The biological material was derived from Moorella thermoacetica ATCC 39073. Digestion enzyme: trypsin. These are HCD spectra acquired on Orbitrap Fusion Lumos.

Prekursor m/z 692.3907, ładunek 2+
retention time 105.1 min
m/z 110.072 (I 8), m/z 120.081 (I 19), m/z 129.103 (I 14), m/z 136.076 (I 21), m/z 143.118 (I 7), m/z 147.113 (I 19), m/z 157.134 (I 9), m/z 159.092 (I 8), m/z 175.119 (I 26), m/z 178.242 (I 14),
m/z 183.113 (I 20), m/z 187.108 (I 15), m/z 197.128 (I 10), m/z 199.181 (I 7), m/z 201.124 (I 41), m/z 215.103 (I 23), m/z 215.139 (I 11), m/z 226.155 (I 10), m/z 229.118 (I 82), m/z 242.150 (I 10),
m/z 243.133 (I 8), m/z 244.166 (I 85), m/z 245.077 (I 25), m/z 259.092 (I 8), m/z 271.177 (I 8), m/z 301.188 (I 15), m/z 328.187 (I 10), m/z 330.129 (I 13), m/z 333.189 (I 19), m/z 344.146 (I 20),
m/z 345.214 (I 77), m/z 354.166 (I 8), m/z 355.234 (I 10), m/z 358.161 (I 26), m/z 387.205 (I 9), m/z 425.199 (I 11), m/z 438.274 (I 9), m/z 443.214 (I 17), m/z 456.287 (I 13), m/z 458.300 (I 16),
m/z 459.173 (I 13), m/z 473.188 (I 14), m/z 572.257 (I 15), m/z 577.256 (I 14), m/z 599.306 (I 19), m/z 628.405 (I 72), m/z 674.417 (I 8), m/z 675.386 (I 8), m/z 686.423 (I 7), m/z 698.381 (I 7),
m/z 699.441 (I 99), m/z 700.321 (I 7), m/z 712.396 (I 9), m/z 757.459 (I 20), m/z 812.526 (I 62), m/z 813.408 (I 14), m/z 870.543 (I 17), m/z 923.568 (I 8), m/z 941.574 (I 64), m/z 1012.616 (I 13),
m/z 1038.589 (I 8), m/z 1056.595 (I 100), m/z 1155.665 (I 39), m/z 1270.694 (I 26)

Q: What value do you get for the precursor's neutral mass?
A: From (m/z − 1.00728) × 2 we get 1382.767 Da.

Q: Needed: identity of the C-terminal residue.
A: Lysine (K)

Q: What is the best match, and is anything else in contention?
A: LDVDELAGLITPK
Certainty: very strong

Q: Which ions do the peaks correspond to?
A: [(147.113, "y1 +K"), (244.166, "y2 +P"), (345.214, "y3 +T"), (458.300, "y4 +I"), (628.405, "y6 +GL"), (699.441, "y7 +A"), (812.526, "y8 +L"), (941.574, "y9 +E"), (1056.595, "y10 +D"), (1155.665, "y11 +V"), (1270.694, "y12 +D"), (229.118, "b2 +LD"), (328.187, "b3 +V"), (443.214, "b4 +D"), (572.257, "b5 +E"), (813.408, "b8 +LAG"), (129.103, "y1-H2O"), (226.155, "y2-H2O"), (1038.589, "y10-H2O"), (425.199, "b4-H2O"), (201.124, "a2"), (187.108, "internal DV-CO"), (197.128, "internal IT-H2O"), (215.103, "internal DV"), (215.139, "internal IT"), (242.150, "internal LAG"), (243.133, "internal EL"), (245.077, "internal DE"), (330.129, "internal DVD"), (344.146, "internal VDE"), (355.234, "internal LAGL"), (358.161, "internal DEL"), (459.173, "internal DVDE")]
Likely interfering peptide: EELAALAEVIVAR [z=2] - y1 175.119, b2 259.092, y6 686.423, y7 757.459, y8 870.543, y10 1012.616